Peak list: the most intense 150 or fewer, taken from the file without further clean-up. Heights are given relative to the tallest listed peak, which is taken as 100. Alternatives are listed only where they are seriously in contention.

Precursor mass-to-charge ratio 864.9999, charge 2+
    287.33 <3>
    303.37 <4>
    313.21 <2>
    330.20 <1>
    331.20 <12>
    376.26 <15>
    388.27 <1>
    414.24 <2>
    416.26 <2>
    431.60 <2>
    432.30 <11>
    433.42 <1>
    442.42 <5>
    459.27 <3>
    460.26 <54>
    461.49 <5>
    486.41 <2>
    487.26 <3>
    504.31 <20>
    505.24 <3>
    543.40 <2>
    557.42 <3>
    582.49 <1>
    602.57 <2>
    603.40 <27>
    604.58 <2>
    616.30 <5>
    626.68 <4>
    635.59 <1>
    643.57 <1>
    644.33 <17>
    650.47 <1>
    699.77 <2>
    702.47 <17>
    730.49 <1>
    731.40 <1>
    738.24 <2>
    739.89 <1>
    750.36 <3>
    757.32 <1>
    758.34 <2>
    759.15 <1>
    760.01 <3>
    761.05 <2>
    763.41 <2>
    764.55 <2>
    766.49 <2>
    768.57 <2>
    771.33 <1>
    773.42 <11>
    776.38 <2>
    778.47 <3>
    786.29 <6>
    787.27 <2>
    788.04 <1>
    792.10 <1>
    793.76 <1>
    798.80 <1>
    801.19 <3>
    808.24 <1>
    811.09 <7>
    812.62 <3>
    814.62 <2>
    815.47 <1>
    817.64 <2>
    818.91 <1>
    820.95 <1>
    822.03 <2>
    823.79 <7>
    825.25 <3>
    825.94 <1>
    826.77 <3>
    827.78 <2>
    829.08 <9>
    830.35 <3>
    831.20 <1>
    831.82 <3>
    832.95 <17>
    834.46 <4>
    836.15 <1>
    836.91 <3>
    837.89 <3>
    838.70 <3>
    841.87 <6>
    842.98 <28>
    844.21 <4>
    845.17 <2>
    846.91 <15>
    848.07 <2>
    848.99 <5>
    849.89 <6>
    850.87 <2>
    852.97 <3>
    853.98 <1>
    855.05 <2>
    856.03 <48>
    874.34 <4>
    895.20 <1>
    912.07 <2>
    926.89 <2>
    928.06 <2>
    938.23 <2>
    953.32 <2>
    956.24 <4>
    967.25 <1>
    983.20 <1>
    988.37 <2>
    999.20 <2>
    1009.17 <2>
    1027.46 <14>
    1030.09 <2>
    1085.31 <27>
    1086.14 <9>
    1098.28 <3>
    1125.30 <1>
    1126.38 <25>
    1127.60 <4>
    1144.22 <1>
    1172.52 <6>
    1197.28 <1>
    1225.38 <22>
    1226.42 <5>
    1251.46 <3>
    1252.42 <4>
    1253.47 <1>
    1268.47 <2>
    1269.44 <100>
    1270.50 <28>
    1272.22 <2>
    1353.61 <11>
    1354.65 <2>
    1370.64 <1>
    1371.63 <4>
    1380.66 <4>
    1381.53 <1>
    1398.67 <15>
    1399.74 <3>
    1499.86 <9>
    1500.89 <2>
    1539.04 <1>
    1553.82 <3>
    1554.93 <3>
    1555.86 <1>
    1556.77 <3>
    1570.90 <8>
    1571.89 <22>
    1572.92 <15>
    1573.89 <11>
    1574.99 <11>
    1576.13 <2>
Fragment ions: 1269.44 is y_10 | 460.26 is b_2 | 856.03 is prec-H2O 2+ | 1270.50 is y_10 M+1 | 1085.31 is y_8 | 603.40 is y_3 | 1126.38 is b_9 | 1225.38 is b_10 | 504.31 is y_2 | 644.33 is b_4 | 702.47 is y_4 | 376.26 is y_1 | 1398.67 is y_11 | 1027.46 is b_8 | 331.20 is b_1 | 432.30 is a_2 | 773.42 is y_5 | 1353.61 is b_11 | 1086.14 is y_8 M+1 | 1172.52 is y_9 | 616.30 is a_4 | 1226.42 is b_10 M+1 | 1380.66 is y_11-H2O | 557.42 is b_3 | 505.24 is y_2 M+1 | 487.26 is y_2-NH3 | 1399.74 is y_11 M+1 | 1354.65 is b_11 M+1 | 604.58 is y_3 M+1 | 543.40 is y_8 2+ | 1381.53 is y_11-H2O M+1
Matches: {"(tmt)-TEPSPNTAVVQK(tmt)": "99%"}
Modifications: a TMT 6/10/11-plex tag on the N-terminus and a TMT 6/10/11-plex tag on K12
Molecular formula: C70[13C]8H131N17[15N]2O24
Calculated monoisotopic mass: 1727.9823 Da
Share of listed intensity explained: 56%
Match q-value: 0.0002
Source protein: Membrane-bound glycerophospholipid O-acyltransferase 2 (MBOAT2, Q6ZWT7)
Location: 225-236

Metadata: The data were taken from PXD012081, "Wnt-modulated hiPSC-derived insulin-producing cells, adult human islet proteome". Derived from Homo sapiens. Conditions of this sample: run type: fraction series; material: hiPSC-derived pancreatic endocrine cells and adult pancreatic islets (mixed in TMT pool); extract: basic pH reversed-phase peptide fraction. The peptides result from digestion with trypsin. MS instrument: Orbitrap Fusion | fragmentation: CID. Fragment m/z values are accurate only to about 0.5.